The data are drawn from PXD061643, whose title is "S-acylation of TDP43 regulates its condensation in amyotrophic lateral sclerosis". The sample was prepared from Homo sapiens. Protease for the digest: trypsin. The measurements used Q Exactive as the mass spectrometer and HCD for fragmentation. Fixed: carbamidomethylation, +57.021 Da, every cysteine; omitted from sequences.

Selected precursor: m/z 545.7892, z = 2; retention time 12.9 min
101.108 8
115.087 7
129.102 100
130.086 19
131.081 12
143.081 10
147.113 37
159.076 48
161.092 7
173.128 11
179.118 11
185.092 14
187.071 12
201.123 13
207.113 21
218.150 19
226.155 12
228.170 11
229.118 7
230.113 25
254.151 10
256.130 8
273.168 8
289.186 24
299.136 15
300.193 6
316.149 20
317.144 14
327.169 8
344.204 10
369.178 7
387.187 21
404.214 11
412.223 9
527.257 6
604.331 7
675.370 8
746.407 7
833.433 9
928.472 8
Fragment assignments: 101.108 (a1) | 129.102 (y1-H2O) | 130.086 (y1-NH3) | 147.113 (y1) | 201.123 (y2-NH3) | 218.150 (y2) | 387.187 (y4-NH3) | 404.214 (y4) | 833.433 (y9)
Likeliest peptide: KEGSALTEGAK
Certainty: 85%
Lower-ranked matches: something unlisted, 15%
PTMs: none | Molecular formula: C45H79N13O18 | Precursor error: -2.5 ppm | Observed mass: 1089.564 Da | Cleavage: one end was not made by the enzyme | Order taken from the database: K1-E2, G3-T7, E8-G9